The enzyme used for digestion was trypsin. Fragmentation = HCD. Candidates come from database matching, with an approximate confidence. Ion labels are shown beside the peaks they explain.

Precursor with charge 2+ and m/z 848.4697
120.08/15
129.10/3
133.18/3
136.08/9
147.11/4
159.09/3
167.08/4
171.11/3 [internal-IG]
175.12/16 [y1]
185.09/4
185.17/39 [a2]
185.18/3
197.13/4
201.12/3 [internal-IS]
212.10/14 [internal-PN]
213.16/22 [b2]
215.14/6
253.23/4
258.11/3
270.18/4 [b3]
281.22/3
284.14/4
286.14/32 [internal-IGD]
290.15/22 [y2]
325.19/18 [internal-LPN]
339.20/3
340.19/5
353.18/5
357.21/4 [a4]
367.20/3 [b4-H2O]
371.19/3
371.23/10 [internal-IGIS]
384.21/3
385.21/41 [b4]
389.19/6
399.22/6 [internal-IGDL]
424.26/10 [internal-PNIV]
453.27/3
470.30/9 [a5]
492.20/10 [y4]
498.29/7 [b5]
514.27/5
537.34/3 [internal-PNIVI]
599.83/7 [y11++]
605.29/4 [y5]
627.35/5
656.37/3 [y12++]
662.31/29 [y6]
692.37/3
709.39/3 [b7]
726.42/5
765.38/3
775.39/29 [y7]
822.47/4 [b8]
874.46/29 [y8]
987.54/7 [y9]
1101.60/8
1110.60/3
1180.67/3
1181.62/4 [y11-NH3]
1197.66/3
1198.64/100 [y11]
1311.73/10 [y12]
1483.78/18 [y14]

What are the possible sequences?
VIGDLPNIVIGISDDR
Certainty: 99%
Alternative assignments: none found